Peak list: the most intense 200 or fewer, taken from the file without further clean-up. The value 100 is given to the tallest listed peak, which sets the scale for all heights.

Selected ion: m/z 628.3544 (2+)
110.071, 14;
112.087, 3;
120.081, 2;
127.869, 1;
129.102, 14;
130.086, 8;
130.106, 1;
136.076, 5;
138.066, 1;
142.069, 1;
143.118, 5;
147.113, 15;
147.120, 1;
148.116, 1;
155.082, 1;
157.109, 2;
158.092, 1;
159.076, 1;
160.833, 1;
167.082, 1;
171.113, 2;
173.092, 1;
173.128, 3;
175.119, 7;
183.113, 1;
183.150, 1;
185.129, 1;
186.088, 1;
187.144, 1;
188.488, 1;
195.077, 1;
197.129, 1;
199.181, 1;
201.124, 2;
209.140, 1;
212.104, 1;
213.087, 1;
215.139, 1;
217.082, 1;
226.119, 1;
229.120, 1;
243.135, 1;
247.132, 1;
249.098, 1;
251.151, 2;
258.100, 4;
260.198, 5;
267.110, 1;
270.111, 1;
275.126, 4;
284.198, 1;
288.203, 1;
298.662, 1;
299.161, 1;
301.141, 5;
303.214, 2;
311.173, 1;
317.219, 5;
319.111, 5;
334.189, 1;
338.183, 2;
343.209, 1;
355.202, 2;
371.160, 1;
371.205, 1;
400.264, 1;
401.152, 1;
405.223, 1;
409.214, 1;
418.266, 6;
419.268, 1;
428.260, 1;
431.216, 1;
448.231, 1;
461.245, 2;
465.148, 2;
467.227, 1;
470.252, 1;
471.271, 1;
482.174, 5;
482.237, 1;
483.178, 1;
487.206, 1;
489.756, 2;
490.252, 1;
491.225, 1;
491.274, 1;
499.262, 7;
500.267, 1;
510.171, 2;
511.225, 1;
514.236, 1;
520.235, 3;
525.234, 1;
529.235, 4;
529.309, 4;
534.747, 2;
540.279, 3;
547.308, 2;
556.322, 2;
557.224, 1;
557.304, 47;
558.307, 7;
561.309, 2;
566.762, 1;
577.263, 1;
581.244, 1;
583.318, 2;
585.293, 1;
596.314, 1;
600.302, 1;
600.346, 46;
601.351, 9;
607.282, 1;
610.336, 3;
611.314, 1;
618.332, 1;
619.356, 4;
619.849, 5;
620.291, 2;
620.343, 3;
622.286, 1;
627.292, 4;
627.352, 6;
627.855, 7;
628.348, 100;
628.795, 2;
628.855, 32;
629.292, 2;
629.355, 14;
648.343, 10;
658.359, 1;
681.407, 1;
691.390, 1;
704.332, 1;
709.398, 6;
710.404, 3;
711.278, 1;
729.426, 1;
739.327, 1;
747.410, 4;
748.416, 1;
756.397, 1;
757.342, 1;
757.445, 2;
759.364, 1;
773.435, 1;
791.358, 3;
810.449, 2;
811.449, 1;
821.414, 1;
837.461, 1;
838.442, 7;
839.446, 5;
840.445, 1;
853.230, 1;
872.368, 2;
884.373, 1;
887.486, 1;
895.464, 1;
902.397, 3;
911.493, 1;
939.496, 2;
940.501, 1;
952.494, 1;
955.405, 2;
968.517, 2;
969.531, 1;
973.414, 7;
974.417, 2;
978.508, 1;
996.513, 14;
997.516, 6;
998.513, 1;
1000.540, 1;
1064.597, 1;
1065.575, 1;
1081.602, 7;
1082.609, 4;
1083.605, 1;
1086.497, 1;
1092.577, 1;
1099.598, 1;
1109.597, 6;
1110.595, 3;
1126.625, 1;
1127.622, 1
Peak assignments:
- 147.113: y1 +K
- 260.198: y2 +L
- 317.219: y3 +G
- 418.266: y4 +T
- 547.308: y5 +Q[Deamidated]
- 757.445: y7 +PL
- 1000.540: y9 +NE
- 1099.598: y10 +V
- 499.262: b4
- 596.314: b5 +P
- 298.662: b5++
- 709.398: b6 +L
- 355.202: b6++
- 838.442: b7 +Q[Deamidated]
- 939.496: b8 +T
- 470.252: b8++
- 996.513: b9 +G
- 1109.597: b10 +L
- 129.102: y1-H2O
- 130.086: y1-NH3
- 482.237: b4-NH3
- 691.390: b6-H2O
- 821.414: b7-NH3
- 461.245: b8-H2O++
- 978.508: b9-H2O
- 489.756: b9-H2O++
- 1092.577: b10-NH3
- 471.271: a4
- 681.407: a6
- 810.449: a7
- 911.493: a8
- 968.517: a9
- 1081.602: a10
- 619.356: parent-H2O++
- 112.087: imm(R-NH3)
- 130.106: y1-H2O isotope
- 148.116: y1 isotope
- 419.268: y4 isotope
- 500.267: b4 isotope
- 710.404: b6 isotope
- 811.449: a7 isotope
- 839.446: b7 isotope
- 840.445: b7 2nd isotope
- 940.501: b8 isotope
- 997.516: b9 isotope
- 998.513: b9 2nd isotope
- 1082.609: a10 isotope
- 1083.605: a10 2nd isotope
- 1110.595: b10 isotope
Putative IDs:
- RVNEPLQ[Deamidated]TGLK	0.99
Mods: deamidation on Q7 | Elemental formula: C54H94N16O18 | Monoisotopic mass: 1254.6932 Da | Precursor mass error: +0.8 ppm | Intensity explained: 25% | Cleavages seen: 9 of 10 | Taxon: Dehalobacter restrictus | Measured neutral mass: 1254.694 Da

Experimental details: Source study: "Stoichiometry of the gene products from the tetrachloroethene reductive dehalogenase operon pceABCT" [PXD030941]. Species of origin: Dehalobacter restrictus. enzyme=trypsin. Fragment spectra were generated by HCD and measured on Orbitrap Exploris 480.